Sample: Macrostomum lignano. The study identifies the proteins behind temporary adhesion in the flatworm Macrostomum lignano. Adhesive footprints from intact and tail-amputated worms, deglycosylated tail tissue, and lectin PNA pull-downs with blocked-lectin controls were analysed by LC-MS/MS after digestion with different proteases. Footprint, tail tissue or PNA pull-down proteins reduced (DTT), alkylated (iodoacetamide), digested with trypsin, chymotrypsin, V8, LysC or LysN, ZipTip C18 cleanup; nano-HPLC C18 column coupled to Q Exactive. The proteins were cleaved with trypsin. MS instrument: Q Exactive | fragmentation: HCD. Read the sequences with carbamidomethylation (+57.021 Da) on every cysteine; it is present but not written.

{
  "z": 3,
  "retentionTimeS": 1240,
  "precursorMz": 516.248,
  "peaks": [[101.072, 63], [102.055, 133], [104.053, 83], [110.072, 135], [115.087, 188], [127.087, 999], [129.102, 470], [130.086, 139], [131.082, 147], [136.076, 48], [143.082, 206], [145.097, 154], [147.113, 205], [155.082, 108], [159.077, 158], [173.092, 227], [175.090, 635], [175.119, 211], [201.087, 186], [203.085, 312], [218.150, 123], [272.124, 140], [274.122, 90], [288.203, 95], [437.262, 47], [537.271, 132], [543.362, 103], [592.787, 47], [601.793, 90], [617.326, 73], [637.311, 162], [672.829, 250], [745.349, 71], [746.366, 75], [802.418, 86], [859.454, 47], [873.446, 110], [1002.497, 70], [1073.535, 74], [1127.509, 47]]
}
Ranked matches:
- AMAAEAEANREANAK (99%)
Mods: none; Elemental formula: C61H103N21O24S; Share of listed intensity explained: 48%; Bond coverage: 8 of 14
Explained peaks: 147.11 y1 | 218.15 y2 | 802.42 y7 | 1002.50 y9 | 1073.54 y10 | 537.27 y10++ | 601.79 y11++ | 637.31 y12++ | 672.83 y13++ | 203.09 b2 | 274.12 b3 | 129.10 y1-H2O | 130.09 y1-NH3 | 592.79 y11-H2O++ | 175.09 a2 | 272.12 int. AAE | 102.06 Imm-E | 104.05 Imm-M